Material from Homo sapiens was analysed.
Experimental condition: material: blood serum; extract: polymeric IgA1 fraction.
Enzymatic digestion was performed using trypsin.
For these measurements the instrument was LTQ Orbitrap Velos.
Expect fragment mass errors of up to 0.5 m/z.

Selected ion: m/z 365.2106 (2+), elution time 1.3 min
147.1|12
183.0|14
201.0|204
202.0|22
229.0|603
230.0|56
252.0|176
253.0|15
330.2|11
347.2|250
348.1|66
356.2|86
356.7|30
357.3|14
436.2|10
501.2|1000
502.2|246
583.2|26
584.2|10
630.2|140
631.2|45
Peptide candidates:
1. EVPGTVK - 0.80
Precursor neutral mass: 728.407 Da
Peaks accounted for:
147.1|12 = y1
183.0|14 = n/a
201.0|204 = a2
202.0|22 = n/a
229.0|603 = b2
230.0|56 = n/a
252.0|176 = n/a
253.0|15 = n/a
330.2|11 = n/a
347.2|250 = y3
348.1|66 = n/a
356.2|86 = precursor-H2O(2+)
356.7|30 = n/a
357.3|14 = n/a
436.2|10 = n/a
501.2|1000 = y5
502.2|246 = y5 isotope
583.2|26 = b6
584.2|10 = b6 isotope
630.2|140 = n/a
631.2|45 = n/a